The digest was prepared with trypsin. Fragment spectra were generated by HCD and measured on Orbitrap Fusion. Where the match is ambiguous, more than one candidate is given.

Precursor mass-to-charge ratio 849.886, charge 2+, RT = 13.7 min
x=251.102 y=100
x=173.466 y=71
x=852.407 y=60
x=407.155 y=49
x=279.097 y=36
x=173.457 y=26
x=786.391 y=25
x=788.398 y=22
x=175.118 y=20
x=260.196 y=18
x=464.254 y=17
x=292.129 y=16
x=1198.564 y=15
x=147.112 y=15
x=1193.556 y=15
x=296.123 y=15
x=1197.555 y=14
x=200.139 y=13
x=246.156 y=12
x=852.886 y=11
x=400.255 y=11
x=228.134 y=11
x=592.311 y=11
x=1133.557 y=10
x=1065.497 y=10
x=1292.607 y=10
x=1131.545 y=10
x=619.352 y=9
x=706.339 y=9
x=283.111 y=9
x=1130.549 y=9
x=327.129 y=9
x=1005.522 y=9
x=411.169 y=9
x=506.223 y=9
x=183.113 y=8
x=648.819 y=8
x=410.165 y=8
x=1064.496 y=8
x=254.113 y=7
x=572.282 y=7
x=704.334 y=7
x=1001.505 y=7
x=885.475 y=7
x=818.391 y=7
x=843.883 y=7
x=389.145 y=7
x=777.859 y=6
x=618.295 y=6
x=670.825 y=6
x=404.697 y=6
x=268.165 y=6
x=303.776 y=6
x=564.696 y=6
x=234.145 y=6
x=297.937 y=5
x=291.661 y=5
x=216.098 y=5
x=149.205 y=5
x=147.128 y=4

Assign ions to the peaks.
y1 +K (147.112); y2 +I (260.196); y4 +GM(ox) (464.254); y5 +Q (592.311); y9 (1064.496); y11 +VE (1292.607); b2 +DY (279.097); b3 +Q (407.155); b4 +V (506.223); y4-CH4SO (400.255); y8-CH4SO (885.475); b3-H2O (389.145); a2 (251.102); y9 isotope (1065.497)

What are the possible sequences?
DYQVEDDNKQGM(ox)IK (99%)